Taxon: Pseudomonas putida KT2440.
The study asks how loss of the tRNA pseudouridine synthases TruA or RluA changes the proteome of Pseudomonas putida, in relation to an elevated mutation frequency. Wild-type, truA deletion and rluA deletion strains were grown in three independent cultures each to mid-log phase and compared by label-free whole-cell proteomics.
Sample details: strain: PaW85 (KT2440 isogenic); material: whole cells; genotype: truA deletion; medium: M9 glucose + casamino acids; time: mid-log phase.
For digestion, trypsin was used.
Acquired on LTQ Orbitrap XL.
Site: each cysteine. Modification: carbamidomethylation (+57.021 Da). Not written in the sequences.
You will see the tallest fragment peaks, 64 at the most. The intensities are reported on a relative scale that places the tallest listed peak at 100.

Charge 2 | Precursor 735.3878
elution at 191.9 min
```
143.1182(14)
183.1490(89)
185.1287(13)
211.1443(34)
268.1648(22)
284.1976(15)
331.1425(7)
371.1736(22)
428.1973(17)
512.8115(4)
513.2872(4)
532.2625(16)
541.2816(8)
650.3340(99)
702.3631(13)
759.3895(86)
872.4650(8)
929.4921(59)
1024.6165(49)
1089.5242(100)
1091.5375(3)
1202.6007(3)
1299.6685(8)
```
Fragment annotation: y(4) = 532.2625 | y(6) +GI = 702.3631 | y(7) +G = 759.3895 | y(8) +I = 872.4650 | y(9) +G = 929.4921 | y(10) +C = 1089.5242 | y(11) +I = 1202.6007 | y(12) +P = 1299.6685 | y(12)++ = 650.3340 | b(3) +GLP = 268.1648 | b(5) +IC = 541.2816 | a(2) = 143.1182 | a(5) = 513.2872 | internal LP-CO = 183.1490 | internal LP = 211.1443 | internal ICG = 331.1425 | internal PIC = 371.1736 | internal PICG = 428.1973
Candidate: GLPICGIGGIGNWR
How sure: confident, 99%
PTMs: only the fixed ones | Calculated monoisotopic mass: 1468.7609 Da | Backbone bonds with an ion: 8 of 13 | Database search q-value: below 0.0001 | Protein match: dihydrouracil dehydrogenase (NAD(+)) (pydA, Q88FQ0) | Protein positions: 254-267 | Measured neutral mass: 1468.761 Da